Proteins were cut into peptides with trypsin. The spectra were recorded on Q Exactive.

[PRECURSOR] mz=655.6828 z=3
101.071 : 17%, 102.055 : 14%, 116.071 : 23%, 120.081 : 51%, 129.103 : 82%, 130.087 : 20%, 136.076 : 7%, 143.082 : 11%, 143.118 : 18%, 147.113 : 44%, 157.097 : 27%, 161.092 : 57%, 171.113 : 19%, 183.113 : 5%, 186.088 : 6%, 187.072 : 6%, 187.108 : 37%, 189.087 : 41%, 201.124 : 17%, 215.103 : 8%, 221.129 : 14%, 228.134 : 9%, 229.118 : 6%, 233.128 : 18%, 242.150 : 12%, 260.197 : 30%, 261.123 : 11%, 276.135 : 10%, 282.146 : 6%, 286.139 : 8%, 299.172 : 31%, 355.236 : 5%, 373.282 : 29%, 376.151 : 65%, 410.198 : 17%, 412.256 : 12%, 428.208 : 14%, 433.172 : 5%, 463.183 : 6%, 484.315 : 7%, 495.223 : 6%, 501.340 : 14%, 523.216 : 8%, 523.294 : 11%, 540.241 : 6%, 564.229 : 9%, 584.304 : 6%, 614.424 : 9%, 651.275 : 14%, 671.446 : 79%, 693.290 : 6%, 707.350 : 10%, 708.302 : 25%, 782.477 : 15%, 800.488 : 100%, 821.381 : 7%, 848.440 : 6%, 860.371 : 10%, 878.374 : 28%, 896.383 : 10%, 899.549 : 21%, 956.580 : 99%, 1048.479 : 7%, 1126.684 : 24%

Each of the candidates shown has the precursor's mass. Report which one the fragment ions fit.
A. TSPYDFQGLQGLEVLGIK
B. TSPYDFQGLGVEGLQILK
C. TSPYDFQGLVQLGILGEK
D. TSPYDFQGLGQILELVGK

Best fit: B
Per candidate, the matched b and y ions number 8 for A, 14 for B, 7 for C and 8 for D.

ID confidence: confident
Fragment matches: y7 at 800.488, y9 at 956.580, y1-18 at 129.103, y6 at 671.446, int. PYD at 376.151, a2 at 161.092, F immonium at 120.081, y1 at 147.113, b2 at 189.087, int. QGL at 299.172, y2 at 260.197, y3 at 373.282, b8-18 at 878.374, int. GV at 157.097, int. PYDFQG at 708.302, y11 at 1126.684, y8 at 899.549, y1-17 at 130.087, int. GL at 171.113, int. GL-28 at 143.118, int. PY-28 at 233.128, Q immonium at 101.071, int. VE-28 at 201.124, y7-18 at 782.477, int. PYDFQ at 651.275, y4 at 501.340, E immonium at 102.055, int. LQ at 242.150, int. GLQI at 412.256, int. PY at 261.123, int. FQ at 276.135, b8 at 896.383, y5 at 614.424, int. GLG at 228.134, b5 at 564.229, b3 at 286.139, int. PYDF at 523.216, b10-18 at 1048.479, y4-17 at 484.315, Y immonium at 136.076, int. QG at 186.088, int. EG at 187.072, int. SPYD at 463.183, b6-18 at 693.290, int. VE at 229.118, int. LQI at 355.236